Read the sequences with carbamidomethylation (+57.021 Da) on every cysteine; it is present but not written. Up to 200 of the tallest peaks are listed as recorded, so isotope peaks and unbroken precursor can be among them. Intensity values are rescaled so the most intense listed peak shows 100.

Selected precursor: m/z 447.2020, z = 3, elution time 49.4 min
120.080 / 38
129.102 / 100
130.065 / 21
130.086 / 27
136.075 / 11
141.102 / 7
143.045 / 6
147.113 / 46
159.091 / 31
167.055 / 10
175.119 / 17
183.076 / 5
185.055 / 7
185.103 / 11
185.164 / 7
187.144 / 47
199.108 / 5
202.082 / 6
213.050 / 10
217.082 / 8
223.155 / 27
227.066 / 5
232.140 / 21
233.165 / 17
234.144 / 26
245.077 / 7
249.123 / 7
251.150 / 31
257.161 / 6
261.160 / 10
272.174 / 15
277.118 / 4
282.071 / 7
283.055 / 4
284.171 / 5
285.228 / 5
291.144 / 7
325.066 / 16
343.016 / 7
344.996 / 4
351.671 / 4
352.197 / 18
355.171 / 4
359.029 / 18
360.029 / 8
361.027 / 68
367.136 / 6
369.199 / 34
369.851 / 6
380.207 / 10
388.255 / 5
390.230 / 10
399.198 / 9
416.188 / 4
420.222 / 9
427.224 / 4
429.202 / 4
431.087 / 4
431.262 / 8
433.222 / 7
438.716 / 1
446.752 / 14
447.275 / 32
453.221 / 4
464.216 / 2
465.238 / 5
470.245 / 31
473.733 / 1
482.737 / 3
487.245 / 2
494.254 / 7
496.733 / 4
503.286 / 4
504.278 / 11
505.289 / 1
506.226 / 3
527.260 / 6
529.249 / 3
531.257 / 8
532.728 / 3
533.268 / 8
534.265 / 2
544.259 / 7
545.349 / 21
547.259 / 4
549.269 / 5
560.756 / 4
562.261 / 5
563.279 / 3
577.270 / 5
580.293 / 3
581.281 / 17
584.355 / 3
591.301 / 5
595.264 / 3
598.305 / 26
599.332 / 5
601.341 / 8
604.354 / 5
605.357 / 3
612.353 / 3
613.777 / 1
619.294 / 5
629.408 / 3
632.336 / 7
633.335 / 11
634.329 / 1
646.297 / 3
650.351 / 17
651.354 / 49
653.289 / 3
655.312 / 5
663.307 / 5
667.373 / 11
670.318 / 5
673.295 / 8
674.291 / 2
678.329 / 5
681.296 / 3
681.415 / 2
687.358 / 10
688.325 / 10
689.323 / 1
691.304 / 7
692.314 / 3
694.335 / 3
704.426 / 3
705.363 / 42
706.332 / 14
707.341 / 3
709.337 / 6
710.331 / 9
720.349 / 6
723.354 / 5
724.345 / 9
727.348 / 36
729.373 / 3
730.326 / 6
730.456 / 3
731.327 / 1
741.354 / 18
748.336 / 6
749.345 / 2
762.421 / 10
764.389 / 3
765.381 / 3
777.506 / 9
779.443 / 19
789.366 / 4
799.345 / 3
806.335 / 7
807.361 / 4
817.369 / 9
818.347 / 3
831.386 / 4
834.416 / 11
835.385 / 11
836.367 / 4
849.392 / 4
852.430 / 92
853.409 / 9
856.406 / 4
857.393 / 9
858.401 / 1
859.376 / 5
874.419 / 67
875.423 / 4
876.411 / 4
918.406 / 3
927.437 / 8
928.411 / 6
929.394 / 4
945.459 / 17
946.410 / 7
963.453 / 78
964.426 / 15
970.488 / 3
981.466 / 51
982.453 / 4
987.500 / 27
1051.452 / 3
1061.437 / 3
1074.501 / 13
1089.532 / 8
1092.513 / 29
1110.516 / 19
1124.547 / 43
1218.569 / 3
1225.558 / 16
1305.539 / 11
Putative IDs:
1) NDEEFREWSK - 99%
Modified residues: none
Formula: C58H82N16O21
Precursor error: +0.1 ppm
Intensity explained: 30%
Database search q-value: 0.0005
Neutral mass: 1338.584 Da
Residues whose order the peaks leave open: none
Peak annotations:
m/z 129.102: y1-H2O
m/z 852.430: y6
m/z 963.453: y7-H2O
m/z 981.466: y7
m/z 147.113: y1
m/z 705.363: y5
m/z 120.080: F immonium
m/z 159.091: W immonium
m/z 1092.513: y8-H2O
m/z 130.086: y1-NH3
m/z 234.144: y2
m/z 1110.516: y8
m/z 1225.558: y9
m/z 834.416: y6-H2O
m/z 687.358: y5-H2O
m/z 213.050: b2-NH3
m/z 420.222: y3
m/z 531.257: y4-H2O
m/z 202.082: a2
m/z 619.294: FREW internal
m/z 562.261: EEFR internal
m/z 549.269: y4
Probably mixed in: TLHLFEQTHGR/3 at m/z 446.90, with y1 175.119, y2 232.140, b3 352.197, y3 369.199, y4 470.245, y5 598.305, y6 727.348, b8 970.488, y8 987.500, y9 1124.547

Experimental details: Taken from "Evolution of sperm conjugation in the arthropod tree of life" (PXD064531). Experimental condition: organism: Cuerna striata; material: spermatostyles (pooled from several males); extract: SDS-PAGE gel slice, in-gel tryptic digest; fraction: gel slice 2. Digestion of the proteins employed trypsin. Which instrument? Orbitrap Fusion Lumos.